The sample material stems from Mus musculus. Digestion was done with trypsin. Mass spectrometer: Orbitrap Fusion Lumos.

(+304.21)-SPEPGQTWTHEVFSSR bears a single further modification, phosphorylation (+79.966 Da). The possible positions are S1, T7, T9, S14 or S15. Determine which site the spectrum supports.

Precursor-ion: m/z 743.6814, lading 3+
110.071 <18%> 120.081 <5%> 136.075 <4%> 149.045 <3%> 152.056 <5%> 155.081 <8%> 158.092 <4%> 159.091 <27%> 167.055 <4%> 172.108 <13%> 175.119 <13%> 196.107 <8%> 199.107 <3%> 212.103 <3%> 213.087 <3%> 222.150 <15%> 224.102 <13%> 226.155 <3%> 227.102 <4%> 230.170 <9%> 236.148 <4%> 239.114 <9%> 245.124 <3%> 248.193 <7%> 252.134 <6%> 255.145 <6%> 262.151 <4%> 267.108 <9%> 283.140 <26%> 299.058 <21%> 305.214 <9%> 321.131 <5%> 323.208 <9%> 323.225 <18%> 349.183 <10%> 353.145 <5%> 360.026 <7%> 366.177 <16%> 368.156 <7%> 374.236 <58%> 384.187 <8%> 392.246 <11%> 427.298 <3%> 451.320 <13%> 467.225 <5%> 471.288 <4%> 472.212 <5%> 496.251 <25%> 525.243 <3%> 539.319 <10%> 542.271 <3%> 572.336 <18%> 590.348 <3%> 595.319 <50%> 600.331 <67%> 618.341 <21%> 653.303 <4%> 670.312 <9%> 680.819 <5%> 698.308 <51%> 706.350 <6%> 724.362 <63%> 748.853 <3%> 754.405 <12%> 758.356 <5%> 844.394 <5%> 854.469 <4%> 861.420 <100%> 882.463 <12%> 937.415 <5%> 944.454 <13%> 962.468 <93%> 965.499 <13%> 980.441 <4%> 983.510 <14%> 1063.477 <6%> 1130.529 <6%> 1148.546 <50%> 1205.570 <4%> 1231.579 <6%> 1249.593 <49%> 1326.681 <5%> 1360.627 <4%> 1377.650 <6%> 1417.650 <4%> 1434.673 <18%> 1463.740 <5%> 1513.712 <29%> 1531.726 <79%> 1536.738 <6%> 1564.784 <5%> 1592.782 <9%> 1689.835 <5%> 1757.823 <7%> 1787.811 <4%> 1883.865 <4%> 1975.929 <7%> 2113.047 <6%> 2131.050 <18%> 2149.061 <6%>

The assignment to S1 agrees with b3 at 698.308, y10 at 1249.593 and y13 at 1531.726, while the assignment to T7 does not. When tested against b3 at 698.308, y8 at 962.468 and y13 at 1531.726, the placement at S1 holds and the placement at T9 does not. Ion(s) y7 at 861.420, y8 at 962.468 and y13 at 1531.726: match for S1, no match for S14. Modification site S1, peptide (+304.21)-S(+79.97)PEPGQTWTHEVFSSR.

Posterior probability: 99%
Peak annotations: {"175.119": "y1", "262.151": "y2", "349.183": "y3", "496.251": "y4", "595.319": "y5", "724.362": "y6", "861.420": "y7", "962.468": "y8", "1148.546": "y9", "1249.593": "y10", "1377.650": "y11", "1434.673": "y12", "1531.726": "y13", "1757.823": "y15", "472.212": "b1", "698.308": "b3", "980.441": "b6", "158.092": "y1-NH3", "245.124": "y2-NH3", "706.350": "y6-H2O", "844.394": "y7-NH3", "944.454": "y8-H2O", "1130.529": "y9-H2O", "1231.579": "y10-H2O", "1360.627": "y11-NH3", "680.819": "y11-NH3 2+", "1417.650": "y12-NH3", "1513.712": "y13-H2O", "471.288": "b2-H3PO4", "600.331": "b3-H3PO4", "754.405": "b5-H3PO4", "882.463": "b6-H3PO4", "983.510": "b7-H3PO4", "1063.477": "b7-H2O", "1536.738": "b11-H3PO4", "670.312": "a3", "155.081": "internal-PG", "199.107": "internal-PE-CO", "227.102": "internal-PE", "239.114": "internal-TH", "267.108": "internal-HE", "283.140": "internal-PGQ", "366.177": "internal-HEV", "368.156": "internal-THE", "384.187": "internal-PGQT", "467.225": "internal-THEV", "110.071": "imm. H", "120.081": "imm. F", "159.091": "imm. W", "305.214": "cleaved tag"}